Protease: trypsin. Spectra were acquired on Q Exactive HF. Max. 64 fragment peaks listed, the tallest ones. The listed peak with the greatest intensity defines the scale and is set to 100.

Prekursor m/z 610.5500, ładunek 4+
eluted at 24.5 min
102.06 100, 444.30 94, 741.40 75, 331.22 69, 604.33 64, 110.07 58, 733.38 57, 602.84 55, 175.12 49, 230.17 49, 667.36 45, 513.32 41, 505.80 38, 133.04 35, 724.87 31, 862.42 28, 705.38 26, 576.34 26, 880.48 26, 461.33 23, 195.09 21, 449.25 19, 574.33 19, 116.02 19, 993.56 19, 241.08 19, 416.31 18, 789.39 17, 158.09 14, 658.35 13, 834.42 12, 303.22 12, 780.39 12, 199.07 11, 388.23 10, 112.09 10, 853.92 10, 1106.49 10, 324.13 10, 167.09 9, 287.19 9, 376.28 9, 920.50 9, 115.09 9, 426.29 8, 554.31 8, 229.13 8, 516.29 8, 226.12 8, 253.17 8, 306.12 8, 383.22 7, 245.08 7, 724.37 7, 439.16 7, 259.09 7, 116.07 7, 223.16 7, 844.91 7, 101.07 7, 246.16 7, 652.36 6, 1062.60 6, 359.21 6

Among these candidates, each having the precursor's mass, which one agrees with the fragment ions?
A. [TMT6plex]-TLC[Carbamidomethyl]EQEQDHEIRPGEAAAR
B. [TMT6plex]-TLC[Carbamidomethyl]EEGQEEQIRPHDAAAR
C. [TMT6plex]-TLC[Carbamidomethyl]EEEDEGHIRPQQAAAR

C, namely [TMT6plex]-TLC[Carbamidomethyl]EEEDEGHIRPQQAAAR.

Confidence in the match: probable, 90%
Fragment ions:
175.12  y1
246.16  y2
388.23  y4
516.29  y5
741.40  y7
449.25  y8++
505.80  y9++
574.33  y10++
383.22  y10+++
602.84  y11++
667.36  y12++
724.87  y13++
789.39  y14++
853.92  y15++
331.22  b1
444.30  b2
604.33  b3
733.38  b4
862.42  b5
1106.49  b7
158.09  y1-NH3
229.13  y2-NH3
724.37  y7-NH3
880.48  y8-NH3
993.56  y9-NH3
658.35  y12-H2O++
780.39  y14-H2O++
844.91  y15-H2O++
426.29  b2-H2O
303.22  a1
416.31  a2
576.34  a3
705.38  a4
834.42  a5
167.09  internal GH-CO
195.09  internal GH
226.12  internal PQ
241.08  internal EE-H2O
245.08  internal ED
259.09  internal EE
306.12  internal EGH-H2O
324.13  internal EGH
439.16  internal DEGH
101.07  immonium Q
102.06  immonium E
110.07  immonium H
112.09  immonium R-NH3
133.04  immonium C(cam)
230.17  tag ion